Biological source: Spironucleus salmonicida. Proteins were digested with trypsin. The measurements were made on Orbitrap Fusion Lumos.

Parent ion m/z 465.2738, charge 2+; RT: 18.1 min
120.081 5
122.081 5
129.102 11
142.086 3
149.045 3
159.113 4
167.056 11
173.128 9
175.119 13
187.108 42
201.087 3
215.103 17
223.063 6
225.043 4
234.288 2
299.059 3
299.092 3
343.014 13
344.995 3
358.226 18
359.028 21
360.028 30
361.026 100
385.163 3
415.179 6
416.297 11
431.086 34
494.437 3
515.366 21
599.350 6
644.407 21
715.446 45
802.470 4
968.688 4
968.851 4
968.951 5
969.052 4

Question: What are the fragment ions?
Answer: 175.119 y1, 187.108 a2, 215.103 b2, 358.226 y6²⁺, 415.179 b4, 416.297 y3, 515.366 y4, 644.407 y5, 715.446 y6

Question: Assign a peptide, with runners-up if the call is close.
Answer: DVAEVIKR
P(correct): 99%

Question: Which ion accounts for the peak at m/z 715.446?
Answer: The peak at m/z 715.446 is assigned to y6, which represents the last 6 residues (AEVIKR), charge 1+.